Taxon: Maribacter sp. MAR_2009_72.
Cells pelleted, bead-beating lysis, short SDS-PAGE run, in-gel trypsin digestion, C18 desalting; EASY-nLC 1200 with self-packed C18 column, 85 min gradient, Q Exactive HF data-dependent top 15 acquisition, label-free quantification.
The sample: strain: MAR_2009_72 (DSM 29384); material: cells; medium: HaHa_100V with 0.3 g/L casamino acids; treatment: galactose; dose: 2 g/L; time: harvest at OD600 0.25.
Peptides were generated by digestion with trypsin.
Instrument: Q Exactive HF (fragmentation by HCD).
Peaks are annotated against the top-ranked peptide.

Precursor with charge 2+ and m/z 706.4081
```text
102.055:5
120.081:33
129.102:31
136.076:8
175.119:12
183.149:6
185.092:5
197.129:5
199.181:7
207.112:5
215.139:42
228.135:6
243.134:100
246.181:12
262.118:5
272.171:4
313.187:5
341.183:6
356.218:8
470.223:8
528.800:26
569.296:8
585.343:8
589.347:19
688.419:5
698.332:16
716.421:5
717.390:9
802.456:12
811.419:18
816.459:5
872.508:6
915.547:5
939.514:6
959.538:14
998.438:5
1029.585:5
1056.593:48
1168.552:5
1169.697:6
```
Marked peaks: 246.181 is y2 +KV | 716.421 is y6 | 872.508 is y8 +GV | 959.538 is y9 +S | 1056.593 is y10 +P | 528.800 is y10 2+ | 585.343 is y11 2+ +L | 243.134 is b2 +LE | 356.218 is b3 +L | 215.139 is a2 | 185.092 is int(PS) | 341.183 is int(PSGV) | 470.223 is int(PSGVE) | 569.296 is int(PSGVEV) | 102.055 is imm(E)
Candidates, best first:
* LELPSGVEVEIKV, 0.99
Modifications: none; Formula: C64H110N14O21; Calculated mass: 1410.7970 Da; Error: +3.3 ppm; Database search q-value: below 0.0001; From protein: Small ribosomal subunit protein uS10 (rpsJ, A0A1H4N9Q5); Residues: 89-101; Observed mass: 1410.802 Da; Order taken from the database: L1-E2, G6-V7, E8-I11, K12-V13